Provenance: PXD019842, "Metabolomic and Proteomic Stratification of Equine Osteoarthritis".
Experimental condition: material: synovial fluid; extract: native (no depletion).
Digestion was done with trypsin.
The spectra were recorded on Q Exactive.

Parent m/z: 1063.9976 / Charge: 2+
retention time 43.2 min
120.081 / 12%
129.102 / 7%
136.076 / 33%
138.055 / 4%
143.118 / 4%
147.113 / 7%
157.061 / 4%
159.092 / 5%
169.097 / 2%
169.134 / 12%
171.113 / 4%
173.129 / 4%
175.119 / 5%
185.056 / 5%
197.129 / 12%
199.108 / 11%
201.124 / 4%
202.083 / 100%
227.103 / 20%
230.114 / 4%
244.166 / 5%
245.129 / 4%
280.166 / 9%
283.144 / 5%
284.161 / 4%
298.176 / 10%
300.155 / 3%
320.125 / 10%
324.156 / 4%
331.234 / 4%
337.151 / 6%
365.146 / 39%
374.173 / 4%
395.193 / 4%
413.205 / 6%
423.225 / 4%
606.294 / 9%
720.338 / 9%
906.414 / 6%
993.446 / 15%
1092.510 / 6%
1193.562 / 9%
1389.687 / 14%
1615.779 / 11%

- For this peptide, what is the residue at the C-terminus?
  K, lysine.

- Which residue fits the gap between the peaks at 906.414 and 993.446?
  The gap amounts to 87.032; the matching residue is serine (S) at residue mass 87.032.

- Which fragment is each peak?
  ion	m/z
y1 +K	147.113
y3 +AL	331.234
y5 +C[Carbamidomethyl]D	606.294
y6 +N	720.338
y7 +W	906.414
y8 +S	993.446
y9 +V	1092.510
y10 +T	1193.562
y12 +PV	1389.687
y14 +PE	1615.779
b2 +SN	202.083
b3 +Y	365.146
y1-H2O	129.102
b2-NH3	185.056
a3	337.151
int. PV-CO	169.134
int. VT-CO	173.129
int. PV	197.129
int. PE-CO	199.108
int. VT	201.124
int. PE	227.103
int. FP	245.129
int. PVT-H2O	280.166
int. PVT	298.176
int. DAL	300.155
int. PEP	324.156
int. FPE	374.173
int. PEPV	423.225
F immonium	120.081
Y immonium	136.076
W immonium	159.092

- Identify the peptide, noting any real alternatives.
  - SNYFPEPVTVSWNC[Carbamidomethyl]DALK (99%)

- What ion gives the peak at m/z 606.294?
  m/z 606.294 is due to y5, that is, the last 5 residues (CDALK), charge 1+.

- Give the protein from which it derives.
  Immunoglobulin heavy constant mu (IGHM, H9GZQ9), residues 159 to 176.